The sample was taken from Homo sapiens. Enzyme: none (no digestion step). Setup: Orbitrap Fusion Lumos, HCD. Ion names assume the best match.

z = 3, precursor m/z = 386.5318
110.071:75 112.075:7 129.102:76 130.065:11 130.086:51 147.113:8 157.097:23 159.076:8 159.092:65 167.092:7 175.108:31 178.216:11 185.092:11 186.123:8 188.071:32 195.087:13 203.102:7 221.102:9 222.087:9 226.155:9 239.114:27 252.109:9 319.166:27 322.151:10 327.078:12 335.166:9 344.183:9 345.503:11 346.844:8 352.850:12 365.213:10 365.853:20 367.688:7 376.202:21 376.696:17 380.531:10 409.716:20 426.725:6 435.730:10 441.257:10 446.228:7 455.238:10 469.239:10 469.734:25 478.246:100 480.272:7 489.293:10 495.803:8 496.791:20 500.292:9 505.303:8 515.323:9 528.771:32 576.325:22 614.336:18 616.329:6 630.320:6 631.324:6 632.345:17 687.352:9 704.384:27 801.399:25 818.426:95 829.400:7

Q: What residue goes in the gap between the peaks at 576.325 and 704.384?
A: The step is 128.059; glutamine (Q) has residue mass 128.059 and matches it.

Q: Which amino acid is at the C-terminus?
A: W, tryptophan.

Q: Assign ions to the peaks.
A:
mz,ion
110.071,imm(H)
159.092,imm(W)
175.108,a(2)
185.092,b(2)-H2O
203.102,b(2)
221.102,internal-TH-H2O
239.114,internal-TH
252.109,internal-HN
319.166,y(7)+++
322.151,b(3)-H2O
344.183,y(5)-NH3++
352.850,y(8)+++
380.531,precursor-H2O+++
409.716,y(6)++
469.239,y(7)-H2O++
469.734,y(7)-NH3++
478.246,y(7)++
489.293,y(3)
500.292,internal-QSRK
528.771,y(8)++
576.325,y(4)
687.352,y(5)-NH3
704.384,y(5)
801.399,y(6)-NH3
818.426,y(6)

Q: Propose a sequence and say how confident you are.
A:
1. TTHNQSRKW: 99%